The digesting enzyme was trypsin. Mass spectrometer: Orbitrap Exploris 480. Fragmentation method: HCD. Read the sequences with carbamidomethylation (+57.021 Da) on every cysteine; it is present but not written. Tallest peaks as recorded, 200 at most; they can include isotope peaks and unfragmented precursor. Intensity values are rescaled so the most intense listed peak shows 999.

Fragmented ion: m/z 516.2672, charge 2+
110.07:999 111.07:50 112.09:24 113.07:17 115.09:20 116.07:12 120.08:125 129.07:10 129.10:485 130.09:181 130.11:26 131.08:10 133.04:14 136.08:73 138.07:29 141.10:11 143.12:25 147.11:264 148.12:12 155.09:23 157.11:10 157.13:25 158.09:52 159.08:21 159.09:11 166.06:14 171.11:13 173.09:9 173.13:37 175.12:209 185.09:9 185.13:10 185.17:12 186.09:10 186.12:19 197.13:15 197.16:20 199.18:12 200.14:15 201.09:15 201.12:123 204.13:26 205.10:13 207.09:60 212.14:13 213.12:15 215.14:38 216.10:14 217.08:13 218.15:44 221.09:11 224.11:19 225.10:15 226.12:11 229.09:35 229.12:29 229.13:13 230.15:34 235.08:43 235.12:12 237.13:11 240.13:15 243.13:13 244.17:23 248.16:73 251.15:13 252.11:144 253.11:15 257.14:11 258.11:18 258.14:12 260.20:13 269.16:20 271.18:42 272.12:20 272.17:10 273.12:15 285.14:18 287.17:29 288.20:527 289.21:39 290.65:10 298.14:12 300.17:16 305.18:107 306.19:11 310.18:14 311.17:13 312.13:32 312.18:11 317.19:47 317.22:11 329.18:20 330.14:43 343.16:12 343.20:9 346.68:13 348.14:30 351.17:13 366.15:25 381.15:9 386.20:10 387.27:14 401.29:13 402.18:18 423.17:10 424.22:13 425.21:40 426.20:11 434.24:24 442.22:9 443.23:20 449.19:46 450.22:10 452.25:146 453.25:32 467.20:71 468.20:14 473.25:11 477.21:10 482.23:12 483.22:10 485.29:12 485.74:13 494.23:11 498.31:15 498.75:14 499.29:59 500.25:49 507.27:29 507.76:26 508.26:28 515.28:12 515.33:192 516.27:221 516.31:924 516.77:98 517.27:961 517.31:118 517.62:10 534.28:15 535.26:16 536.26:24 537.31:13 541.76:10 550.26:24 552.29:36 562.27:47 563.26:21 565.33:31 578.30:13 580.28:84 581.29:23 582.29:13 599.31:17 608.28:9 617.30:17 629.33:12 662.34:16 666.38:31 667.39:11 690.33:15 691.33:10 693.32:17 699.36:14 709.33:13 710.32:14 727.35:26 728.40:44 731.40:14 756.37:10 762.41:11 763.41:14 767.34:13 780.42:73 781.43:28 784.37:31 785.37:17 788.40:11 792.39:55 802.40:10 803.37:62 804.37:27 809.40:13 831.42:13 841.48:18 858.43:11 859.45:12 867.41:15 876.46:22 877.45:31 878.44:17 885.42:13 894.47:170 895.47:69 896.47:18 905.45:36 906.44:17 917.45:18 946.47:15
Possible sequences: {"HNNTIFGTK": "very strong"}
Modified residues: none | Formula: C45H70N14O14 | Monoisotopic mass: 1030.5196 Da | Mass error: +0.2 ppm | Bond coverage: 8 of 8 | Observed mass: 1030.520 Da | Order not shown by the fragments: none
Assignments: 110.07: imm(H), 111.07: imm(H) 13C, 120.08: imm(F), 129.10: y1-18, 130.09: y1-17, 130.11: y1-18 13C, 131.08: int GT-28, 147.11: y1, 148.12: y1 13C, 159.08: int GT, 197.13: int TI-18, 205.10: int FG, 215.14: int TI, 216.10: int NT, 224.11: a2, 225.10: b4-18^2, 229.09: int NN, 230.15: y2-18, 235.08: b2-17, 248.16: y2, 252.11: b2, 253.11: b2 13C, 287.17: y3-18, 290.65: b5^2, 305.18: y3, 306.19: y3 13C, 311.17: int NTI-18, 312.13: int NNT-18, 329.18: int NTI, 330.14: int NNT, 348.14: b3-18, 366.15: b3, 434.24: y4-18, 443.23: int NNTI, 449.19: b4-18, 452.25: y4, 453.25: y4 13C, 467.20: b4, 468.20: b4 13C, 507.27: p-18^2, 507.76: p-17^2, 508.26: p-17^2 13C, 516.27: p^2, 516.77: p^2 13C, 552.29: a5, 562.27: b5-18, 563.26: b5-17, 565.33: y5, 580.28: b5, 581.29: b5 13C, 582.29: b5 13C2, 666.38: y6, 667.39: y6 13C, 699.36: a6, 710.32: b6-17, 727.35: b6, 756.37: a7, 762.41: y7-18, 767.34: b7-17, 780.42: y7, 781.43: y7 13C, 784.37: b7, 785.37: b7 13C, 867.41: b8-18, 876.46: y8-18, 877.45: y8-17, 885.42: b8, 894.47: y8, 895.47: y8 13C, 896.47: y8 13C2